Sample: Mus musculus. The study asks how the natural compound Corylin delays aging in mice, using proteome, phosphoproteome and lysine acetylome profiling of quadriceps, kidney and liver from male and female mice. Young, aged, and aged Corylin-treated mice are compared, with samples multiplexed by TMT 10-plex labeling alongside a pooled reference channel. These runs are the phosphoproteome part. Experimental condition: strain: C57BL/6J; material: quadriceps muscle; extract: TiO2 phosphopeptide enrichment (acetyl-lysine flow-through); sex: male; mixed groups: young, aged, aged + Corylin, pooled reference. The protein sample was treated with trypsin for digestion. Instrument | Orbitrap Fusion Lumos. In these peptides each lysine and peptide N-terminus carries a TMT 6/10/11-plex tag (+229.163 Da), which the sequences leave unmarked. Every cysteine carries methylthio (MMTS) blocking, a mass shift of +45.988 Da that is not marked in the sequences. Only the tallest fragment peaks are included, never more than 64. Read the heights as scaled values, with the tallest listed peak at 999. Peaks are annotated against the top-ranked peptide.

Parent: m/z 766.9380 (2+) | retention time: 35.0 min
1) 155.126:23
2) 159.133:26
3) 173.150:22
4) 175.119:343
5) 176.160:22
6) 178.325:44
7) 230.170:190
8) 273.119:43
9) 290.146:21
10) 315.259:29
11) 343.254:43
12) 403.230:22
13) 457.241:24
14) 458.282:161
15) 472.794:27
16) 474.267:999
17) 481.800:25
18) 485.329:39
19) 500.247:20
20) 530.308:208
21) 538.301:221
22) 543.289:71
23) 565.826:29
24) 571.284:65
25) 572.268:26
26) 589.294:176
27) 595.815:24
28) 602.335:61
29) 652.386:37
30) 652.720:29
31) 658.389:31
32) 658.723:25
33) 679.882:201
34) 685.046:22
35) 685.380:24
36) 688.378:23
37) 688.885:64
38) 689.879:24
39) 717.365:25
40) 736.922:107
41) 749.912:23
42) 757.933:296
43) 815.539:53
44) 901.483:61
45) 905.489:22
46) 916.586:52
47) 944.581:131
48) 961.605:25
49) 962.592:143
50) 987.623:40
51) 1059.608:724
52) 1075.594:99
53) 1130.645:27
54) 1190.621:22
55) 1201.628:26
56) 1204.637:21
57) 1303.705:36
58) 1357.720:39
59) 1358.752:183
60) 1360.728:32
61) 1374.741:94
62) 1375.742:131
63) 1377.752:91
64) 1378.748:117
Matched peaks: {"y1 +R": 175.119, "y2 +D": 290.146, "y3 +I": 403.230, "y4 +A": 474.267, "y5 +N(deam)": 589.294, "y7 +KE": 1075.594, "y7^2": 538.301, "y8 +D": 1190.621, "y8^2": 595.815, "b1 +L": 343.254, "b2 +D": 458.282, "b3 +K": 815.539, "b4 +E": 944.581, "b4^2": 472.794, "b5 +N(deam)": 1059.608, "b5^2": 530.308, "b6 +A": 1130.645, "b6^2": 565.826, "b8 +ID": 1358.752, "b8^2": 679.882, "y2-NH3": 273.119, "y4-NH3": 457.241, "y5-H2O": 571.284, "y5-NH3": 572.268, "a1": 315.259, "a4": 916.586, "precursor-H2O^2": 757.933, "DKE internal": 602.335, "DKEN(deam) internal": 717.365, "tag ion": 230.170}
Peptide call: LDKEN(deam)AIDR (tentative, 50%); LDKEN(deam)ALDR (tentative, 50%)
The I/L forms fit the peaks equally well.